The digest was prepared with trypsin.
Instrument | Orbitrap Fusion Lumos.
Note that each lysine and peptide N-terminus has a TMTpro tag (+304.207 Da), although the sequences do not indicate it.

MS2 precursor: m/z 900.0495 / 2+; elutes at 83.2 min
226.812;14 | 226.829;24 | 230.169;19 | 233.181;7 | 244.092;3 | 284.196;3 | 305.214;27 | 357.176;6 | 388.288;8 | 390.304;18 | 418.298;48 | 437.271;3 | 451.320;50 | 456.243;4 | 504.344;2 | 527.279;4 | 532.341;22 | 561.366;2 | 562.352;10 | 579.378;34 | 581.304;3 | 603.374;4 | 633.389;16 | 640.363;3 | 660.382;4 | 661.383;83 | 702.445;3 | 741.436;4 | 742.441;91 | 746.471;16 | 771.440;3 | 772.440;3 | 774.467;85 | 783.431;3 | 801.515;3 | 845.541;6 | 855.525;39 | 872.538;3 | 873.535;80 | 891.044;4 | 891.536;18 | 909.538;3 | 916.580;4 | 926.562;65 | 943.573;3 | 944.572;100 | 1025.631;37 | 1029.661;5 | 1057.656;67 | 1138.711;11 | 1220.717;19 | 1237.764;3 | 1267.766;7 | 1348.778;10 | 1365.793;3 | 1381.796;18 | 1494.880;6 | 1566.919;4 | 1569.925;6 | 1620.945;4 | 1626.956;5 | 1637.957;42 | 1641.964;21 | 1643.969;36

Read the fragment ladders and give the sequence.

For precursor m/z 900.0495 and charge 2+: neutral mass 1798.084 Da.

y ions in order from the C-terminus, measured from water plus a proton (19.018):
y1 451.320: +432.302 = K(+304.21)
y2 579.378: +128.058 = Q
y3 742.441: +163.063 = Y
y4 855.525: +113.084 = L/I
y5 926.562: +71.037 = A
y6 1025.631: +99.069 = V
y7 1138.711: +113.080 = L/I
y8 1267.766: +129.055 = E
y9 1381.796: +114.030 = N
Last y ion to whole peptide (MH+): 417.30 = L/I with the terminal +304.21

Take a proton (1.007) as the start and read the b series from the N-terminus:
b1 418.298: +417.291 = L/I with the terminal +304.21
b2 532.341: +114.043 = N
b3 661.383: +129.042 = E
b4 774.467: +113.084 = L/I
b5 873.535: +99.068 = V
b6 944.572: +71.037 = A
b7 1057.656: +113.084 = L/I
b8 1220.717: +163.061 = Y
b9 1348.778: +128.061 = Q
From the end of the b ladder to the whole peptide (MH+, less water): 432.30 = K(+304.21)

It matches LNEIVAIYQK, which is 1798.085 Da by calculation. Telling L from I takes more than these masses.

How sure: secure
Identified fragments: 944.572 [b6] | 742.441 [y3] | 774.467 [b4] | 661.383 [b3] | 873.535 [b5] | 1057.656 [b7] | 926.562 [y5] | 451.320 [y1] | 418.298 [b1] | 855.525 [y4] | 1025.631 [y6] | 579.378 [y2] | 305.214 [intact tag] | 532.341 [b2] | 1220.717 [b8] | 891.536 [precursor-NH3²⁺] | 390.304 [a1] | 1381.796 [y9] | 746.471 [a4] | 633.389 [a3] | 1138.711 [y7] | 562.352 [y2-NH3] | 1348.778 [b9] | 1267.766 [y8] | 845.541 [a5] | 357.176 [internal NEI] | 1029.661 [a7] | 916.580 [a6] | 891.044 [precursor-H2O²⁺] | 456.243 [internal NEIV] | 284.196 [internal IVA] | 909.538 [y5-NH3] | 244.092 [internal NE] | 561.366 [y2-H2O] | 504.344 [a2]